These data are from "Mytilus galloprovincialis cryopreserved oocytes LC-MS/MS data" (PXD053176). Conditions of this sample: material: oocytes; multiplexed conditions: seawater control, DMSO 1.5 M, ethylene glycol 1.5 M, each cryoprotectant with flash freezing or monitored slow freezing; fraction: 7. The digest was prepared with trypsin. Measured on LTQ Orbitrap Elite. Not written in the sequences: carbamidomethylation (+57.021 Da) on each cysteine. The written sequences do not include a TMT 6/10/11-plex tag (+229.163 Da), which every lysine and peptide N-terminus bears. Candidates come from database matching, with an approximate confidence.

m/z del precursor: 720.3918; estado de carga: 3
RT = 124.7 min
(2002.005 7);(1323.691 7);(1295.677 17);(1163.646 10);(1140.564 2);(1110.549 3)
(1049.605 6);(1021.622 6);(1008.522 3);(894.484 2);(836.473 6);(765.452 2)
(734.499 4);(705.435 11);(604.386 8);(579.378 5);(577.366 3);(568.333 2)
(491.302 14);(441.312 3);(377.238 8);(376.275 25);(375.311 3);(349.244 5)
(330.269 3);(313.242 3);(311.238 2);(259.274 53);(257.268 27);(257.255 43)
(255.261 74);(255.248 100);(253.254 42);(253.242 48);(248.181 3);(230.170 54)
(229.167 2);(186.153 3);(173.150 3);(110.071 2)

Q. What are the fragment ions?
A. y1 at 376.275, y2 at 491.302, y3 at 604.386, y4 at 705.435, y5 at 836.473, y7 at 1110.549, b1 at 377.238, b2 at 734.499, b6 at 1323.691, a1 at 349.244, cleaved tag at 230.170

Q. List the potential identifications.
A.
1) FKWENCMTIDK (99%)